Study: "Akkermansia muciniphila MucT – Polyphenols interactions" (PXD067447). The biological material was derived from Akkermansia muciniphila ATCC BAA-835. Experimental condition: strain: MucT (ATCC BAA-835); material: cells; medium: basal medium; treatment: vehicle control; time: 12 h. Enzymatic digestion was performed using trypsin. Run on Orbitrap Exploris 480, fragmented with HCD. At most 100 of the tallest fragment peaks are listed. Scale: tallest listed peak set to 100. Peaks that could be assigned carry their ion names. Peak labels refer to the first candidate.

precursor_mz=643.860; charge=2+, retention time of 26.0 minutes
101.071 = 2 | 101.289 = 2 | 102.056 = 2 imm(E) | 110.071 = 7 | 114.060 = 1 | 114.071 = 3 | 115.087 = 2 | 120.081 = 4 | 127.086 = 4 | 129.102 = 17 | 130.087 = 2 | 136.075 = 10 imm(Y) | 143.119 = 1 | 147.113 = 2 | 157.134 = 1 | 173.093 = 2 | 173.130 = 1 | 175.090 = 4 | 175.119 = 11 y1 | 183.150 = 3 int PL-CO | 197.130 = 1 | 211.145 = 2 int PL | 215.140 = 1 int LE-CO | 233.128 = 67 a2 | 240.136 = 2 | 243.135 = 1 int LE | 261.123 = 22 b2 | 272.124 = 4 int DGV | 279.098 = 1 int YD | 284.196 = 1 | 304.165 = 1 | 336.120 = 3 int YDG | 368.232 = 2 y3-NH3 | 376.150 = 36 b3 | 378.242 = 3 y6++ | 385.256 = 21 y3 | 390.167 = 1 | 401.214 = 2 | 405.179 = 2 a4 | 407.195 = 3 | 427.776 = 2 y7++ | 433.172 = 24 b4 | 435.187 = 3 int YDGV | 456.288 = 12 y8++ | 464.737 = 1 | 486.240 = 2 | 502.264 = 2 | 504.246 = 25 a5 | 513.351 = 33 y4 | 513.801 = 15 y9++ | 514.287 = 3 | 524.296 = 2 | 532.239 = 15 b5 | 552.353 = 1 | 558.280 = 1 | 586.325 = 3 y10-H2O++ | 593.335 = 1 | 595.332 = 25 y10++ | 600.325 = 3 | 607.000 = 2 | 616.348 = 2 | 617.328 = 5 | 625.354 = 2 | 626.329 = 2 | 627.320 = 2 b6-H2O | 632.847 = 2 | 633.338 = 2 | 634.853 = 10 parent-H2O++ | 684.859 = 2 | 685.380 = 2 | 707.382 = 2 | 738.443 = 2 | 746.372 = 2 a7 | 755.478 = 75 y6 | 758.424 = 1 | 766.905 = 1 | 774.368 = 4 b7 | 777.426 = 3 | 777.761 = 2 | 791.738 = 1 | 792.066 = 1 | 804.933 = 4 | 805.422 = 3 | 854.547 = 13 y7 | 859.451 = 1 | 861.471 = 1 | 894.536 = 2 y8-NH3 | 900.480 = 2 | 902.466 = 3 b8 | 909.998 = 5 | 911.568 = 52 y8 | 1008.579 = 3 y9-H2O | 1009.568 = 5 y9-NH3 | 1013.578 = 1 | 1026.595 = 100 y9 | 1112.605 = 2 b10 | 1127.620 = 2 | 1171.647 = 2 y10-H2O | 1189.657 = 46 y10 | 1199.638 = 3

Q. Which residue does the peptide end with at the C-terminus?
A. R (arginine).

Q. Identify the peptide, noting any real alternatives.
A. PYDGVLEKPLR
Confidence: 0.99
Next best: none in contention

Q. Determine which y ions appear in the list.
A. y1, y3, y4, y6, y7, y8, y9 and y10.

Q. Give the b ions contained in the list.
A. b2, b3, b4, b5, b7, b8 and b10.